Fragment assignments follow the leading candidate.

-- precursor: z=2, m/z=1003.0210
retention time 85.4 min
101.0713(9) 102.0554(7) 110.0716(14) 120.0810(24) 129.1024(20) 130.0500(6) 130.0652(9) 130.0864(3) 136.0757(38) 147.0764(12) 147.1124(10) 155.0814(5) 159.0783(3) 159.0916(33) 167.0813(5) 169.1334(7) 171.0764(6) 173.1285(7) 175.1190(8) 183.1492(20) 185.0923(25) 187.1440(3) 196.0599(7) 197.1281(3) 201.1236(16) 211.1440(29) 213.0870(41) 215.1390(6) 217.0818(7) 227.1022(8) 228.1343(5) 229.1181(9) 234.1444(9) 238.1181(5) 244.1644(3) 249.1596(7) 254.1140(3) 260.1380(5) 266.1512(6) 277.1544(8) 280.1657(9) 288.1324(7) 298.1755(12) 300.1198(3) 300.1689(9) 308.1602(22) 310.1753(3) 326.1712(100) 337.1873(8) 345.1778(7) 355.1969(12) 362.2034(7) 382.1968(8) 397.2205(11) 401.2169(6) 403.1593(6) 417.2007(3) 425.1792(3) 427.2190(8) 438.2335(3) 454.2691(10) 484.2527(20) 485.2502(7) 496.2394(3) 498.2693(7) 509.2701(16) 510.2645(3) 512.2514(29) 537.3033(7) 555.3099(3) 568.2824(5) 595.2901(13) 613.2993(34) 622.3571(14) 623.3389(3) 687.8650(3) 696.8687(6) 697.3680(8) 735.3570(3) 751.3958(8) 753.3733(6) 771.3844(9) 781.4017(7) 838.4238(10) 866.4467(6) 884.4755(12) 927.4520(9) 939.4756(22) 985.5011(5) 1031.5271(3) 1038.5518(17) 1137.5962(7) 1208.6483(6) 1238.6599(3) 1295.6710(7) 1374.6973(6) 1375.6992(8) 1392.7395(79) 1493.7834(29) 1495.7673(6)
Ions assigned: {"imm. Q": 101.0713, "imm. E": 102.0554, "imm. F": 120.0810, "y1-H2O": 129.1024, "y1-NH3": 130.0864, "y1": 147.1124, "int. PG": 155.0814, "imm. W": 159.0916, "int. TV-CO": 173.1285, "int. PL-CO": 183.1492, "a2": 185.0923, "int. TV": 201.1236, "int. PL": 211.1440, "b2": 213.0870, "int. SE": 217.0818, "y2": 234.1444, "int. WT-CO": 260.1380, "int. WT": 288.1324, "a3": 298.1755, "int. LW": 300.1689, "b3-H2O": 308.1602, "b3": 326.1712, "y3-NH3": 345.1778, "int. PGTV": 355.1969, "y3": 362.2034, "int. PLW": 397.2205, "int. LWT": 401.2169, "int. VTSE": 417.2007, "a4": 484.2527, "int. PLWT": 498.2693, "y4": 509.2701, "b4": 512.2514, "int. PGTVVT": 555.3099, "b5-H2O": 595.2901, "b5": 613.2993, "y5": 622.3571, "y13-H2O²⁺": 687.8650, "y13²⁺": 696.8687, "y13²⁺ M+1": 697.3680, "y6": 751.3958, "y7": 838.4238, "y8": 939.4756, "y9": 1038.5518, "y11": 1238.6599, "y12": 1295.6710, "y13-NH3": 1375.6992, "y13": 1392.7395, "y14": 1493.7834}
Assignment: DPLWTPGTVVTSELFQSK - 99%
Calculated monoisotopic mass: 2004.0204 Da; Precursor error: +3.5 ppm; Matched intensity: 69%; Bond coverage: 15 of 17; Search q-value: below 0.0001; Protein match: Trafficking protein particle complex subunit (Bet5, Q9VA95); Protein positions: 112-129; Taxon: Drosophila melanogaster

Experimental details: Sample species: Drosophila melanogaster. Proteolysis was carried out with trypsin. Instrument: Q Exactive; fragmentation: HCD.